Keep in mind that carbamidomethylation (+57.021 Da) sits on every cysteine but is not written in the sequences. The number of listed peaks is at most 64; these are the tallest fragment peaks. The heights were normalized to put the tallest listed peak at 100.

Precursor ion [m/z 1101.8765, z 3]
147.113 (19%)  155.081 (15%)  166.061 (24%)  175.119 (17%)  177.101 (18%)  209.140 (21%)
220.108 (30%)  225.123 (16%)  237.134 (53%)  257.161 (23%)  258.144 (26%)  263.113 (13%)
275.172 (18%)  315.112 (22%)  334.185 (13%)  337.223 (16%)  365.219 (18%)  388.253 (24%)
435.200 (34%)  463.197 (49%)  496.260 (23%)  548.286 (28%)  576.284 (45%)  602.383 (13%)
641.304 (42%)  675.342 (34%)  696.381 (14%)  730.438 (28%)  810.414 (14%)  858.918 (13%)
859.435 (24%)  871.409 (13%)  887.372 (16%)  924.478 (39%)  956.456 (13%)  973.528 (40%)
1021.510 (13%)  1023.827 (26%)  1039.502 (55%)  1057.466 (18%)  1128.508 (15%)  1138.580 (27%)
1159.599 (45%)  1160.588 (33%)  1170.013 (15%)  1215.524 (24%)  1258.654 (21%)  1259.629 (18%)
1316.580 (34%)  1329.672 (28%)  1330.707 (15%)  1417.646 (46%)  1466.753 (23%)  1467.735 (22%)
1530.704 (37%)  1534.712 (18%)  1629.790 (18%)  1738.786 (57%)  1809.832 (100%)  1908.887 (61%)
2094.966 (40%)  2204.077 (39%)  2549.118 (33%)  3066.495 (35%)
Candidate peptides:
1. VHPPGIMSILDDVCATMHAVGEGADQTLLQK - fairly high
Chemical formula: C141H231N39O46S3
Monoisotopic mass: 3302.6098 Da
Cleavages seen: 14 of 30
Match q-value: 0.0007
Fragment annotation:
147.113 (19%)(y1)  155.081 (15%)(none)  166.061 (24%)(none)  175.119 (17%)(none)  177.101 (18%)(none)  209.140 (21%)(a2)
220.108 (30%)(none)  225.123 (16%)(none)  237.134 (53%)(b2)  257.161 (23%)(y2-H2O)  258.144 (26%)(y2-NH3)  263.113 (13%)(none)
275.172 (18%)(y2)  315.112 (22%)(none)  334.185 (13%)(b3)  337.223 (16%)(none)  365.219 (18%)(internal-PPGI)  388.253 (24%)(y3)
435.200 (34%)(none)  463.197 (49%)(none)  496.260 (23%)(internal-PPGIM)  548.286 (28%)(none)  576.284 (45%)(none)  602.383 (13%)(y5)
641.304 (42%)(none)  675.342 (34%)(none)  696.381 (14%)(none)  730.438 (28%)(y6)  810.414 (14%)(none)  858.918 (13%)(none)
859.435 (24%)(none)  871.409 (13%)(none)  887.372 (16%)(none)  924.478 (39%)(none)  956.456 (13%)(y18-H2O^2)  973.528 (40%)(y9)
1021.510 (13%)(none)  1023.827 (26%)(none)  1039.502 (55%)(none)  1057.466 (18%)(none)  1128.508 (15%)(none)  1138.580 (27%)(none)
1159.599 (45%)(y11)  1160.588 (33%)(b11)  1170.013 (15%)(none)  1215.524 (24%)(none)  1258.654 (21%)(y12)  1259.629 (18%)(none)
1316.580 (34%)(none)  1329.672 (28%)(y13)  1330.707 (15%)(none)  1417.646 (46%)(none)  1466.753 (23%)(y14)  1467.735 (22%)(none)
1530.704 (37%)(none)  1534.712 (18%)(b14)  1629.790 (18%)(none)  1738.786 (57%)(none)  1809.832 (100%)(none)  1908.887 (61%)(none)
2094.966 (40%)(none)  2204.077 (39%)(none)  2549.118 (33%)(none)  3066.495 (35%)(none)

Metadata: organism=Cricetulus griseus. Membrane fractions solubilised with amphipol A8-35, reduced with DTT, alkylated with iodoacetamide, trypsin digested; label-free nano LC-MS/MS (uPAC column, Ultimate 3000) on a Q Exactive HF, HCD fragmentation, processed with MaxQuant. Sample conditions: strain: CHO cells; material: cells; extract: membrane fraction. Peptides were produced with trypsin as the protease. Note that the instrument was Q Exactive HF. Fragments with a clear isotope pattern were recalculated as singly charged ions.